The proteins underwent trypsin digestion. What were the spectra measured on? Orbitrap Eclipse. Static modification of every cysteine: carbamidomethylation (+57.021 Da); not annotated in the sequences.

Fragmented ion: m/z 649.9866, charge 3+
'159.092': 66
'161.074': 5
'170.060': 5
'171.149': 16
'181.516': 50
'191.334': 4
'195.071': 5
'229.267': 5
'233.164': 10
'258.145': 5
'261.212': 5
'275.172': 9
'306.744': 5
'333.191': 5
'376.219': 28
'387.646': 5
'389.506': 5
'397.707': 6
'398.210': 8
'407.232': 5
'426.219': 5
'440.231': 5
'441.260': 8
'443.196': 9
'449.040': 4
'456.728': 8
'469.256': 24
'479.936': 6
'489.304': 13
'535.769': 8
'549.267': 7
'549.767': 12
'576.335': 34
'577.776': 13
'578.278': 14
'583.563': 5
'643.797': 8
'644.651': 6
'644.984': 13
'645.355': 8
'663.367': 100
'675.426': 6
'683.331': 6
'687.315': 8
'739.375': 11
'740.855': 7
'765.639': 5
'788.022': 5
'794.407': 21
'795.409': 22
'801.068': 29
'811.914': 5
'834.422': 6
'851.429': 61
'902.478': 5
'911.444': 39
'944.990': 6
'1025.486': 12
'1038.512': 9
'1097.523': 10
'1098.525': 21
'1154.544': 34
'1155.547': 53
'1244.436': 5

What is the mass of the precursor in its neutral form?
(m/z − 1.00728) × 3 = 1946.938 Da.

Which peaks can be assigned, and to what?
y2 +QK 275.172
y3 +T 376.219
y4 +L 489.304
y5 +S 576.335
y6 +S 663.367
y7 +M 794.407
y7++ 397.707
y8 +G 851.429
y8++ 426.219
b4 469.256
b6++ +PV 333.191
b8 +MD 911.444
b9 +W 1097.523
b9++ 549.267
b10 +G 1154.544
b10++ 577.776
y2-NH3 258.145
y6-H2O 645.355
a2 233.164
a4 441.260
PVMD internal 443.196
W immonium 159.092
b10++ M+1 578.278
y7 M+1 795.409

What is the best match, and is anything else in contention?
LFAHPVMDWGMSSLTQK [very high, 99%]

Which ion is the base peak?
At m/z 663.367 the ion is y6, which denotes the last 6 residues (SSLTQK), charge 1+.

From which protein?
Fatty acid photodecarboxylase, chloroplastic (FAP, A8JHB7), residues 95 to 111.

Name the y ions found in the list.
y2, y3, y4, y5, y6, y7 and y8.

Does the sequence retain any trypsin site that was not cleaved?
No missed cleavages.